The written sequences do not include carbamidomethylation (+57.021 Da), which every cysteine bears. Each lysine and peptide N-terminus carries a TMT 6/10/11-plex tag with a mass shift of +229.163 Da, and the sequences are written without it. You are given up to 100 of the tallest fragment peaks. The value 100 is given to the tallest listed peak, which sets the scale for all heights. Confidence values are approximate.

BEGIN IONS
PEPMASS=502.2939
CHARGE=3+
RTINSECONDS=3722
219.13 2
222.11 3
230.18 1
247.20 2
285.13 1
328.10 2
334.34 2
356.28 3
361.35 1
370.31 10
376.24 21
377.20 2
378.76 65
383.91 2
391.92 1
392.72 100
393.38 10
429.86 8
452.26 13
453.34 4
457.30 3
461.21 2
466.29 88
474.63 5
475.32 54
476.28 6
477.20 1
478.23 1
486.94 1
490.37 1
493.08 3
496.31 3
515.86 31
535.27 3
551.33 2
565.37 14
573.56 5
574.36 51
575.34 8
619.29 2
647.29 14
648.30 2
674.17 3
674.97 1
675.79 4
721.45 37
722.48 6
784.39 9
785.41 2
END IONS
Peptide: SSGWHFVVK
Est. probability: 99%
Monoisotopic mass: 1503.8604 Da
Mass error: -0.3 ppm
Intensity explained: 74%
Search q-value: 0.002
Species: Homo sapiens
Precursor neutral mass: 1503.860 Da
Residues the ladder does not order: S1-S2, G3-W4
Assigned peaks: 376.24 y1 | 377.20 y1 isotope | 392.72 b5 2+ | 429.86 y5 2+ | 466.29 b6 2+ | 475.32 y2 | 476.28 y2 isotope | 496.31 p-H2O 3+ | 515.86 b7 2+ | 551.33 y7 2+ | 565.37 b8 2+ | 574.36 y3 | 575.34 y3 isotope | 647.29 b4 | 648.30 b4 isotope | 721.45 y4 | 722.48 y4 isotope | 784.39 b5 | 785.41 b5 isotope

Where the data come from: Material from Homo sapiens was analysed. Exploratory study of the host proteome in bronchoalveolar lavage fluid supernatant from tuberculosis patients, comparing active pretreatment TB cases with clinically cured patients at the end of standard 6-month therapy (one of whom later relapsed). All ten patient samples were multiplexed in a single TMT 10-plex set and fractionated into 10 fractions before LC-MS. The digesting enzyme was trypsin. The instrument in this experiment was Orbitrap Fusion Lumos; ions were fragmented by CID. The fragment scans are low resolution (about ±0.5 m/z).